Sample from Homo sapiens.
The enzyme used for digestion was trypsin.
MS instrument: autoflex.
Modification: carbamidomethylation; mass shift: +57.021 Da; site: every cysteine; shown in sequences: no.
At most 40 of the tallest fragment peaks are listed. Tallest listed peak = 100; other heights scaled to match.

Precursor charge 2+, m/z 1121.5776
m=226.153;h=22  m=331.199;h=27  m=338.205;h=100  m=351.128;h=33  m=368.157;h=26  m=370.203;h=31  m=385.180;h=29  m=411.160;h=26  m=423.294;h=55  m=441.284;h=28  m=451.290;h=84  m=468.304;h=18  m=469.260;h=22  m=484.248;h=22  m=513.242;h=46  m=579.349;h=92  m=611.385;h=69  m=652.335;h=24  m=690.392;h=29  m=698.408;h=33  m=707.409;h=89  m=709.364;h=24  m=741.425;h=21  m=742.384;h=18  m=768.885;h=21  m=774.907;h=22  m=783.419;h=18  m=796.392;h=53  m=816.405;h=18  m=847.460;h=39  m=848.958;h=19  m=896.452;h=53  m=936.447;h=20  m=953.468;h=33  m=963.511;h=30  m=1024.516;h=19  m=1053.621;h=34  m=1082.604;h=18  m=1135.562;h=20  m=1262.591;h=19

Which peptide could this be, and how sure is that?
[Gln->pyro-Glu]-QLLLQQQQQQQVSGLKS[Phospho]PK
Reliability: 0.99

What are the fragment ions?
411.160 y3; 652.335 y5; 709.364 y6; 796.392 y7; 896.452 y15^2; 338.205 b3; 451.290 b4; 579.349 b5; 707.409 b6; 963.511 b8; 226.153 y2-18; 441.284 y4-98; 611.385 y6-98; 698.408 y7-98; 1053.621 y10-98; 1262.591 y11-17; 783.419 y14-98^2; 847.460 y15-98^2; 690.392 b6-17; 423.294 a4; 385.180 internal QQQ; 484.248 internal QQQV; 513.242 internal QQQQ

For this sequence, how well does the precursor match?
The theoretical value, m/z 1121.5832, yields a relative error of -5.0 ppm.